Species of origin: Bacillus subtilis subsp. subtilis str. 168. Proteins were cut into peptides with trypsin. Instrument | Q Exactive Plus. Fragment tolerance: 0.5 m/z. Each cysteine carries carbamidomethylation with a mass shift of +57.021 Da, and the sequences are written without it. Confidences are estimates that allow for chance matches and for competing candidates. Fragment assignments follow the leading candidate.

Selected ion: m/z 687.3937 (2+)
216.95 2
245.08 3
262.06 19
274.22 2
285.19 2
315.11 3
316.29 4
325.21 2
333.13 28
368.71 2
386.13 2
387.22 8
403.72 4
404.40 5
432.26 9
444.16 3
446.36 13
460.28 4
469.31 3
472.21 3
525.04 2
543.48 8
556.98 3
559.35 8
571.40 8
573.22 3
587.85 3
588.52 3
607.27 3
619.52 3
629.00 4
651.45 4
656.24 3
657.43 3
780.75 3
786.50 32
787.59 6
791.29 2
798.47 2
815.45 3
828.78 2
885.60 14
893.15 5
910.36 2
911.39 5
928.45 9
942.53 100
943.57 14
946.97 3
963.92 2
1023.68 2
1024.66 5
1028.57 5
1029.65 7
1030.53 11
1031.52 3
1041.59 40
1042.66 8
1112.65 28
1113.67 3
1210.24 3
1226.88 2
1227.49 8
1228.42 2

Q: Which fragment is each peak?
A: 446.36 -> y4+ | 559.35 -> y5+ | 786.50 -> y7+ | 885.60 -> y8+ | 942.53 -> y9+ | 1041.59 -> y10+ | 1112.65 -> y11+ | 556.98 -> y11++ | 262.06 -> b2+ | 432.26 -> b4+ | 815.45 -> b8+ | 928.45 -> b9+ | 245.08 -> b2-NH3+ | 472.21 -> b5-NH3+ | 798.47 -> b8-NH3+ | 911.39 -> b9-NH3+ | 333.13 -> y3+ or b3+ | 787.59 -> y7+ M+1 | 943.57 -> y9+ M+1 | 1042.66 -> y10+ M+1 | 1113.67 -> y11+ M+1

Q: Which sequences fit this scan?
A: FNAVGVNIILGEK
Probability correct: 0.99

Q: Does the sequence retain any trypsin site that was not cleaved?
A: It has none.

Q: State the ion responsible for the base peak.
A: m/z 942.53 is due to y9+, that is, the last 9 residues (GVNIILGEK), charge 1+.

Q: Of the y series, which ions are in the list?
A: y4, y5, y7, y8, y9, y10 and y11.

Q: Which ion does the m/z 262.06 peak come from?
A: Peak m/z 262.06 -> b2+: the first 2 residues (FN), charge 1+.